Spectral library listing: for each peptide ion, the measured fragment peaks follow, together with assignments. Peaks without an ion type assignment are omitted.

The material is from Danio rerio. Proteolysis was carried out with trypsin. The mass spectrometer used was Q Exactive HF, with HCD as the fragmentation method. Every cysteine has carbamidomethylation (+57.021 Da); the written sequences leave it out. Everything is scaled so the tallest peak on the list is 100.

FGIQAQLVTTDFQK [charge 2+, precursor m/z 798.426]
- 120.08 / 90 = Imm-F
- 129.10 / 93 = y1-H2O
- 147.11 / 55 = y1
- 177.10 / 33 = a2
- 205.10 / 28 = b2
- 258.14 / 26 = y2-NH3
- 299.17 / 30 = int GIQ
- 318.18 / 37 = b3
- 328.16 / 27 = int QAQ
- 422.25 / 28 = y3
- 537.27 / 30 = y4
- 638.31 / 34 = y5
- 739.35 / 100 = y6
- 838.43 / 79 = y7
- 951.52 / 48 = y8
- 1062.54 / 50 = y9-NH3
- 1079.57 / 39 = y9
- 1150.63 / 97 = y10
- 1278.66 / 31 = y11
Est. probability: 99%

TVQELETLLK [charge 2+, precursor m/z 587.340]
- 129.10 / 7 = y1-H2O
- 130.09 / 5 = y1-NH3
- 147.11 / 11 = y1
- 173.13 / 100 = a2
- 187.14 / 3 = int TL-CO
- 199.18 / 8 = int LL-CO
- 201.12 / 23 = b2
- 213.09 / 2 = int ET-H2O
- 215.14 / 3 = int TL
- 227.17 / 2 = int LL
- 228.14 / 2 = int VQ
- 230.11 / 2 = int QE-CO
- 231.10 / 1 = int ET
- 243.13 / 3 = int EL
- 258.11 / 6 = int QE
- 260.20 / 8 = y2
- 326.17 / 3 = int LET-H2O
- 329.18 / 4 = b3
- 344.18 / 3 = int LET
- 358.73 / 2 = y6²⁺
- 371.19 / 2 = int QEL
- 373.28 / 5 = y3
- 458.22 / 2 = b4
- 474.33 / 13 = y4
- 478.28 / 31 = y8-H2O²⁺
- 487.28 / 2 = y8²⁺
- 585.36 / 2 = y5-H2O
- 603.37 / 13 = y5
- 716.45 / 18 = y6
- 845.50 / 22 = y7
- 955.55 / 7 = y8-H2O
- 956.54 / 23 = y8-NH3
- 973.56 / 38 = y8
Est. probability: 99%